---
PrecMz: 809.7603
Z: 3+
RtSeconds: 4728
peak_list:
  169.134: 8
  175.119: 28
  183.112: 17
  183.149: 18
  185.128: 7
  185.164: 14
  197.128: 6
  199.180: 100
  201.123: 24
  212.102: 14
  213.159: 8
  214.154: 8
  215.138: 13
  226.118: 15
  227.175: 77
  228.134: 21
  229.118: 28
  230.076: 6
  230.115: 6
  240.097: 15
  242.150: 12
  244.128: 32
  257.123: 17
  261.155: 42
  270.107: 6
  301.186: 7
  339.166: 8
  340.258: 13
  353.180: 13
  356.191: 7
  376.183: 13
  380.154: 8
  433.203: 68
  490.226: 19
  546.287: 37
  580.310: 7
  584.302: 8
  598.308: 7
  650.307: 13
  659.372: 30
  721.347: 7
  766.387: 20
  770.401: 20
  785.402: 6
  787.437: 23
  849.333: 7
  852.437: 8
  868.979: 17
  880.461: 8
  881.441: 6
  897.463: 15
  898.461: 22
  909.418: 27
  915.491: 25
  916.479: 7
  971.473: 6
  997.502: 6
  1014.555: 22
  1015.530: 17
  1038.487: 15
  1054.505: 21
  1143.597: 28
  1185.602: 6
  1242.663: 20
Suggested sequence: IILDDNTE(+57.02)TIVEVQQLLGDNK - favoured, 75% / IILDD(+57.02)NTETIVEVQQLLGDNK - outside chance, 5% / IILD(+57.02)DNTETIVEVQQLLGDNK - outside chance, 5%
The peaks do not settle the modification site.
Species: Phaeodactylum tricornutum
Ion assignments (best match):
185.164  internal-IV-CO
197.128  internal-TI-H2O
199.180  a2
201.123  internal-LD-CO
213.159  internal-IV
214.154  internal-QL-CO
215.138  internal-TI
227.175  b2
228.134  internal-VQ
229.118  internal-LD
230.076  internal-DN
242.150  internal-QL
244.128  y2-NH3
257.123  internal-QQ
261.155  y2
340.258  b3
356.191  internal-VQQ
376.183  y3
433.203  y4
546.287  y5
659.372  y6
770.401  y7-NH3
785.402  b7
787.437  y7
898.461  y8-NH3
915.491  y8
971.473  b8
1014.555  y9
1054.505  b9-H2O
1143.597  y10
1185.602  b10
1242.663  y11

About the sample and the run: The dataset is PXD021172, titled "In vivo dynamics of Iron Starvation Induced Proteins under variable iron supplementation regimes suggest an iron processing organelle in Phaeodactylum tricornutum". Taxon: Phaeodactylum tricornutum. The sample: material: cells. The sample was digested using trypsin. For these measurements the instrument was Q Exactive Plus.